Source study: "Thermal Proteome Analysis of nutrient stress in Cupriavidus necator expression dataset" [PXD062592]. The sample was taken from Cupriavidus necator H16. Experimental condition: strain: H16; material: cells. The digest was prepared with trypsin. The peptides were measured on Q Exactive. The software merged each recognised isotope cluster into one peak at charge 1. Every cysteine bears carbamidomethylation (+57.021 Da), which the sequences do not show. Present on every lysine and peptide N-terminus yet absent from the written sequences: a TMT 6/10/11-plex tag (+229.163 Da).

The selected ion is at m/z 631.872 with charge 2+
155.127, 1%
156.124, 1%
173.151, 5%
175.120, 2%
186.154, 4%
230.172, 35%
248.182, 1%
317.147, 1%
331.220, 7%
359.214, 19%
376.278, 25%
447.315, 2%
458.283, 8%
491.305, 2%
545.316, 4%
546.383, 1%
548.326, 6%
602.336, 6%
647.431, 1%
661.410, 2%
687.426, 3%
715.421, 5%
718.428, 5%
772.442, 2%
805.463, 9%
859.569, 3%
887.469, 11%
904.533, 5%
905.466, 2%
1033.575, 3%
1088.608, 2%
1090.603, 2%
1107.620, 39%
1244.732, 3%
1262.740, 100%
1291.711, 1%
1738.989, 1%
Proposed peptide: EVSGLGDK [0.99]
Monoisotopic mass: 1261.7284 Da
Explained intensity: 76%
Backbone bonds with an ion: 7 of 7
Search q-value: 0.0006
From protein: Argininosuccinate lyase (argH, Q0K7M0)
Position in protein: 420-427
Precursor neutral mass: 1261.729 Da
Order taken from the database: none
Interpreted peaks: 230.172: cleaved tag; 331.220: a1; 359.214: b1; 376.278: y1; 458.283: b2; 491.305: y2; 545.316: b3; 548.326: y3; 602.336: b4; 661.410: y4; 687.426: a5; 715.421: b5; 718.428: y5; 772.442: b6; 805.463: y6; 887.469: b7; 904.533: y7; 1262.740: p